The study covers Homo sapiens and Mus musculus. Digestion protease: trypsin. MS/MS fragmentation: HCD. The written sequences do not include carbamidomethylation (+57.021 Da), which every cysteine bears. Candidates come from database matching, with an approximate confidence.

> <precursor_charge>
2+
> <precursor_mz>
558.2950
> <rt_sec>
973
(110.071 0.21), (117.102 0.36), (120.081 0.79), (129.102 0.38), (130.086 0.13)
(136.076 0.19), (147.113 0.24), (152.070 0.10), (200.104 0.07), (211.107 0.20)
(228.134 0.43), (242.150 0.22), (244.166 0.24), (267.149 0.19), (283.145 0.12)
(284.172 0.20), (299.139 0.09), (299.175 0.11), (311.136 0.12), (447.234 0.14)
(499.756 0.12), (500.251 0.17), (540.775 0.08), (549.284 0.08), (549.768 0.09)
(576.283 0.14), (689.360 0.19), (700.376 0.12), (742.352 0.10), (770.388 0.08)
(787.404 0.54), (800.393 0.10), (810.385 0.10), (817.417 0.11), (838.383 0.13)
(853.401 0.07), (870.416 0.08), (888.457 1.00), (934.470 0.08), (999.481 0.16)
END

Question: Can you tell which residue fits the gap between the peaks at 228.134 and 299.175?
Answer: gap=71.041; residue=alanine (A); residue mass=71.037

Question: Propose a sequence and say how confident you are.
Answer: VQAQLEYHK
Confidence: very high

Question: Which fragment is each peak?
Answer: 888.457 [y7]; 228.134 [b2]; 129.102 [y1-H2O]; 147.113 [y1]; 242.150 [int(QL)]; 110.071 [H immonium]; 211.107 [b2-NH3]; 284.172 [y2]; 136.076 [Y immonium]; 267.149 [y2-NH3]; 689.360 [y5]; 500.251 [y8-NH3++]; 999.481 [y8-NH3]; 447.234 [y3]; 576.283 [y4]; 130.086 [y1-NH3]; 499.756 [y8-H2O++]; 817.417 [y6]; 299.175 [b3]; 800.393 [y6-NH3]; 549.284 [p-H2O++]; 200.104 [int(QA)]

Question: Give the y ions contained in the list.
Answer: y1, y2, y3, y4, y5, y6 and y7.

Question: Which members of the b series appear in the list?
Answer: b2 and b3.